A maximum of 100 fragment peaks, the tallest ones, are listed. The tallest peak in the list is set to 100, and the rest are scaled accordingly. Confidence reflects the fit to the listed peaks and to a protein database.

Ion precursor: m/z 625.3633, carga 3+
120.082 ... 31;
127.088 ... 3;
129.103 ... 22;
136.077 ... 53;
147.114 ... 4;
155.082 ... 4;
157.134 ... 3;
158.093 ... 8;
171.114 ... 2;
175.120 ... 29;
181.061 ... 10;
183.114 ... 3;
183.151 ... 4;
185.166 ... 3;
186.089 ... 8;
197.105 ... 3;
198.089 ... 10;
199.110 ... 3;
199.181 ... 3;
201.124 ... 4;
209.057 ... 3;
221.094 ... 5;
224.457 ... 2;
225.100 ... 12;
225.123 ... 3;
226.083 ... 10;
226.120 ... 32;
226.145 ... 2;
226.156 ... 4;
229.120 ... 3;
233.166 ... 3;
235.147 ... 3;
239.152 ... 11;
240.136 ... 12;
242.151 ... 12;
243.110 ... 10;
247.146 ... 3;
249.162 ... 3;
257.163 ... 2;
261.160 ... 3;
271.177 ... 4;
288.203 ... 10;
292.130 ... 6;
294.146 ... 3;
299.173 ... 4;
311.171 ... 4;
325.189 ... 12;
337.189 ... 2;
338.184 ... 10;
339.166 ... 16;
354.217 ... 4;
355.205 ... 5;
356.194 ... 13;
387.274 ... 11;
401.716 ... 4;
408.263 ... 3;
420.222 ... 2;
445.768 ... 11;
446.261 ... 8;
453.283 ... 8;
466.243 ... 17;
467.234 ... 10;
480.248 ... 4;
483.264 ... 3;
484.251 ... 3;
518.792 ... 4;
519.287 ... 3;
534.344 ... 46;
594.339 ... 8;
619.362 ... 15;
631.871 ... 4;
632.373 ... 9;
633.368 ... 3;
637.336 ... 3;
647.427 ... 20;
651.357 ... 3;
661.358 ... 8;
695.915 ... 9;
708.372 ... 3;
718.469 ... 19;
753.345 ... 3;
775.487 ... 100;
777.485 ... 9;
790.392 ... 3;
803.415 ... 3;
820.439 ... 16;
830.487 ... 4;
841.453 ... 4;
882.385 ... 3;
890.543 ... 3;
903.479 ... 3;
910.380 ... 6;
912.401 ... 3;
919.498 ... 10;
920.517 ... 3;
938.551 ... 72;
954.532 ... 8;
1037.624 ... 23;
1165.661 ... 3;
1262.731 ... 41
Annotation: {"175.120": "y1", "288.203": "y2", "387.274": "y3", "534.344": "y4", "647.427": "y5", "718.469": "y6", "775.487": "y7", "938.551": "y8", "1037.624": "y9", "1262.731": "y11", "631.871": "y11^2", "695.915": "y12^2", "243.110": "b2", "356.194": "b3", "484.251": "b4", "355.205": "b6^2", "158.093": "y1-NH3", "271.177": "y2-NH3", "225.100": "b2-H2O", "226.083": "b2-NH3", "338.184": "b3-H2O", "339.166": "b3-NH3", "466.243": "b4-H2O", "594.339": "b5-H2O", "820.439": "b7-NH3", "919.498": "b8-NH3", "619.362": "parent-H2O^3", "221.094": "int(YG)", "226.120": "int(PQ)", "226.156": "int(KP)", "233.166": "int(LF-CO)", "242.151": "int(LQ)", "247.146": "int(FV)", "257.163": "int(QK)", "261.160": "int(LF)", "292.130": "int(YGA)", "325.189": "int(PQV)", "354.217": "int(QKP)", "453.283": "int(KPQV)", "120.082": "imm(F)", "136.077": "imm(Y)"}
Top hit: QNLQKPQVYGALFVLR (confident)
Error: +5.7 ppm
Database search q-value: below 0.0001
Stretches of unproven order: Q1-N2

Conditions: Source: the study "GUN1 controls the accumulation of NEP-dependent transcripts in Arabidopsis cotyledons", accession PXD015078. Sample source (organism): Arabidopsis thaliana. Enzymatic digestion was performed using trypsin. Run on Q Exactive.